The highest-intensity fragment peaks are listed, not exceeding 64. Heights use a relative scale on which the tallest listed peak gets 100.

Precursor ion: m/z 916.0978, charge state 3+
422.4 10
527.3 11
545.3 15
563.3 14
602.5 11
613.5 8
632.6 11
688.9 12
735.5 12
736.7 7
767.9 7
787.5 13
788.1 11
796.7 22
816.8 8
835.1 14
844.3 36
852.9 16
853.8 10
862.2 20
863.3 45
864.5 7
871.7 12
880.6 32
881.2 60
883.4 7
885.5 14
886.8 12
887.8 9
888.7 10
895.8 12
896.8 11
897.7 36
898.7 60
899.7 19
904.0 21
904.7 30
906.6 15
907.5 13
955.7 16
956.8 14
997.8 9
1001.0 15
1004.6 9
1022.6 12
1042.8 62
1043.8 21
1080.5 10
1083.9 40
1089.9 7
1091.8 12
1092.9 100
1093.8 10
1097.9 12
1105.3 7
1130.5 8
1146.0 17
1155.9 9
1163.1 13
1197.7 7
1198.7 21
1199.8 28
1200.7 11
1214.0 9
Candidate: TSESGTPSSSTPQENTISGYSLLTC(pam)K
Assignment confidence: 40%
Matched peaks:
422.4 → y3
735.5 → y6
898.7 → y7
955.7 → y8
1042.8 → y9
1155.9 → y10
863.3 → y15 2+
1001.0 → y18 2+
1092.9 → y20 2+
563.3 → b6
1022.6 → b11
688.9 → b14 2+
796.7 → b16 2+
1214.0 → b24 2+
1083.9 → y20-H2O 2+
545.3 → b6-H2O
1004.6 → b11-H2O
844.3 → b17-H2O 2+
997.8 → b20-H2O 2+
736.7 → y6 isotope
899.7 → y7 isotope
1043.8 → y9 isotope

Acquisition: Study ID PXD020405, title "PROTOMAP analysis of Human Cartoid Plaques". Derived from Homo sapiens. Proteins were digested with trypsin. Fragmentation mode: CID. Fragment tolerance: 0.5 m/z.